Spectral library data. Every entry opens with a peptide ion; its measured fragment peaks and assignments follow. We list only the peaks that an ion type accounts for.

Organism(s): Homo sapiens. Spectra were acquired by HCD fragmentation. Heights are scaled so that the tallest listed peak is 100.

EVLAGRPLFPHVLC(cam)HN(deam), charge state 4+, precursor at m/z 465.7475
201.12 (34) (a2)
235.12 (11) (PH internal)
271.10 (27) (y2)
324.19 (10) (b3-H2O)
390.68 (13) (y6++)
431.13 (17) (y3)
439.20 (27) (y7++)
483.25 (41) (y12+++)
506.93 (100) (y13+++)
544.22 (25) (y4)
544.62 (46) (y14+++)
643.29 (36) (y5)
759.88 (9) (y13++)
780.35 (16) (y6)
877.39 (12) (y7)
Estimated confidence: very high

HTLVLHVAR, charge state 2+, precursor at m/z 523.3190
110.07 (100) (immonium H)
158.09 (6) (y1-NH3)
175.12 (44) (y1)
187.14 (6) (TL-CO internal)
209.14 (12) (HV-CO internal)
215.14 (6) (TL internal)
221.10 (5) (b2-H2O)
237.14 (18) (HV internal)
239.11 (29) (b2)
241.65 (19) (y4++)
246.16 (18) (y2)
251.15 (16) (LH internal)
345.23 (31) (y3)
350.22 (19) (VLH internal)
451.27 (6) (b4)
465.26 (7) (y4-NH3)
482.28 (53) (y4)
514.31 (31) (parent-H2O++)
595.37 (53) (y5)
694.44 (43) (y6)
807.52 (54) (y7)
908.58 (38) (y8)
Estimated confidence: very high

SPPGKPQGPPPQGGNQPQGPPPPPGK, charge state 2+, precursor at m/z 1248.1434
129.10 (16) (y1-H2O)
157.10 (39) (a2)
185.09 (28) (b2)
264.13 (29) (b3-H2O)
283.18 (49) (y3-H2O)
380.23 (73) (y4-H2O)
398.24 (61) (y4)
467.26 (52) (b5)
495.29 (100) (y5)
592.35 (98) (y6)
689.40 (76) (y7)
692.37 (29) (b7)
746.42 (46) (y8)
749.40 (41) (b8)
873.95 (18) (y18++)
902.46 (19) (y19++)
971.53 (83) (y10)
1001.00 (15) (b21++)
1015.02 (85) (y21++)
1156.10 (73) (y24++)
1204.63 (37) (y25++)
1239.14 (25) (parent-H2O++)
1239.64 (65) (parent-NH3++)
1327.68 (22) (y14)
1524.76 (42) (b16)
1649.84 (19) (y17)
1746.90 (38) (y18)
1749.87 (16) (b18)
1803.92 (22) (y19)
1806.89 (25) (b19)
2029.04 (22) (y21)
Estimated confidence: very high